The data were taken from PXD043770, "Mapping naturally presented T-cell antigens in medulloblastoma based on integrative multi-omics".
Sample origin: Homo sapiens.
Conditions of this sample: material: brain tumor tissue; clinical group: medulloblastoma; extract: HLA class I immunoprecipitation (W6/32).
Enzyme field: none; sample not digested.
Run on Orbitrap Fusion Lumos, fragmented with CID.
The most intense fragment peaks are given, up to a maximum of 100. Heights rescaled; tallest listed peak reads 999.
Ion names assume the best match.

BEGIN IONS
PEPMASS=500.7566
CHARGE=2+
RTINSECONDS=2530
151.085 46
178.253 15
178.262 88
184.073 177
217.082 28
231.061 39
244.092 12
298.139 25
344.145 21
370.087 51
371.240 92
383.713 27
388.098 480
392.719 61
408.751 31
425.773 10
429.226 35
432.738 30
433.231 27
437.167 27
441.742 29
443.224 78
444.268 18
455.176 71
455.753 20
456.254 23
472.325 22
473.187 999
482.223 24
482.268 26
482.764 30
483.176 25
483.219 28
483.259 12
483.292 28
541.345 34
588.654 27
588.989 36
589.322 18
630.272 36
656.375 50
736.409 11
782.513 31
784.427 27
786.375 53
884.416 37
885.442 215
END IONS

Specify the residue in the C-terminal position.
Proline (P)

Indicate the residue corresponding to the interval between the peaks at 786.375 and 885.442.
gap=99.067; residue=valine (V); residue mass=99.068

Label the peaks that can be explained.
371.240 → y3 +RVP
541.345 → y5 +GL
656.375 → y6 +D
784.427 → y7 +Q
392.719 → y7^2
217.082 → b2 +SE
630.272 → b6
786.375 → b7 +R
885.442 → b8 +V
443.224 → b8^2
383.713 → y7-H2O^2

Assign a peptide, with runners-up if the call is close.
SEQDGLRVP (firm)

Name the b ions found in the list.
b2, b6, b7 and b8.

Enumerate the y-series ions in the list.
y3, y5, y6 and y7.

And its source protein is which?
Inter-alpha-trypsin inhibitor heavy chain H5 (ITIH5, Q86UX2), residues 28 to 36.